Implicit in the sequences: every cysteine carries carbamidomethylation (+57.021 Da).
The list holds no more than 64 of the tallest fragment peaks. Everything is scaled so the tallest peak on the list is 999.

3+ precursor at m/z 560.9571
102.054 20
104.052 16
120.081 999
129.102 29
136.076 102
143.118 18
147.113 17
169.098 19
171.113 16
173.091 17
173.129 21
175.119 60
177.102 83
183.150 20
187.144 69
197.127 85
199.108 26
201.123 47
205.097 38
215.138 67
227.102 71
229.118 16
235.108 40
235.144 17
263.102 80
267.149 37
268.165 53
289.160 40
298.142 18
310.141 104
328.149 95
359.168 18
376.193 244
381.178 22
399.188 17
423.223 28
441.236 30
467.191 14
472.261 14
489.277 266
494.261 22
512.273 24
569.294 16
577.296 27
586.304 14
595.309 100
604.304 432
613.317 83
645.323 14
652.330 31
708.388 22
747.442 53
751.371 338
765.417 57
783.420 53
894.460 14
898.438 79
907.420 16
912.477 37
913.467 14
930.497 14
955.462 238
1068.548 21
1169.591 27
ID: LTAPETIGFFDLSNR
Est. probability: 99%
Modifications: none | Elemental formula: C76H117N19O24 | Precursor error: -1.4 ppm | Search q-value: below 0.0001 | Stretches of unproven order: L1-T2, A3-E5
Ion assignments: E immonium = 102.054, F immonium = 120.081, int. IG-CO = 143.118, int. AP = 169.098, int. IG = 171.113, int. TA = 173.091, int. LS-CO = 173.129, y1 = 175.119, int. GF-CO = 177.102, a2 = 187.144, b2-H2O = 197.127, int. PE-CO = 199.108, int. LS = 201.123, int. GF = 205.097, b2 = 215.138, int. PE = 227.102, int. DL = 229.118, int. FD-CO = 235.108, int. FD = 263.102, b3-H2O = 268.165, y2 = 289.160, int. APE = 298.142, int. PET-H2O = 310.141, int. PET = 328.149, y3-NH3 = 359.168, y3 = 376.193, int. TAPE = 399.188, int. PETI = 441.236, int. GFFD = 467.191, y4 = 489.277, b5-H2O = 494.261, b5 = 512.273, b6-H2O = 595.309, y5 = 604.304, b6 = 613.317, int. PETIGF = 645.323, b7-H2O = 708.388, y6 = 751.371, b8-H2O = 765.417, b8 = 783.420, y7 = 898.438, b9-H2O = 912.477, b9 = 930.497, y8 = 955.462, y9 = 1068.548, y10 = 1169.591

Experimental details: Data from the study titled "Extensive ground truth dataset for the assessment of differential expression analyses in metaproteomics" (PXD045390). The proteins were cleaved with trypsin. Fragment spectra were generated by HCD and measured on Orbitrap Exploris 480.